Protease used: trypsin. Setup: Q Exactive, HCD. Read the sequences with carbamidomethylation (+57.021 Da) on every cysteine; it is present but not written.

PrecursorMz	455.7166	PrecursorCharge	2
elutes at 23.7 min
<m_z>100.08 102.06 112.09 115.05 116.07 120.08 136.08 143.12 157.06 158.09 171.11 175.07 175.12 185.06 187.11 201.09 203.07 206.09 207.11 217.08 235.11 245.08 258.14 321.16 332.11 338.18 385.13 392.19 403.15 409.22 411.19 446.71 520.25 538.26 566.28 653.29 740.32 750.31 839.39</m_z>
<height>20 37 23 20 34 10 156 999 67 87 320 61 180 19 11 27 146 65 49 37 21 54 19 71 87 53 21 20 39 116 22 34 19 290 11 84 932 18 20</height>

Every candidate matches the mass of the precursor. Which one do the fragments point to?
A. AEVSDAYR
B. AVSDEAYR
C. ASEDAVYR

Selected: B, AVSDEAYR. Tally of matched b and y ions: 5 for A, 9 for B and 4 for C.

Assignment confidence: 99%
Fragment assignments: y1 +R 175.12; y2 +Y 338.18; y3 +A 409.22; y4 +E 538.26; y5 +D 653.29; y6 +S 740.32; y7 +V 839.39; b2 +AV 171.11; b3 +S 258.14; y1-NH3 158.09; y2-NH3 321.16; y3-NH3 392.19; y4-H2O 520.25; y7-H2O(2+) 411.19; a2 143.12; precursor-H2O(2+) 446.71; internal SD-CO 175.07; internal SD-H2O 185.06; internal VS 187.11; internal EA 201.09; internal SD 203.07; internal AY-CO 207.11; internal DE-CO 217.08; internal AY 235.11; internal DE 245.08; internal SDE 332.11; internal SDEA 403.15; immonium E 102.06; immonium R-NH3 112.09; immonium Y 136.08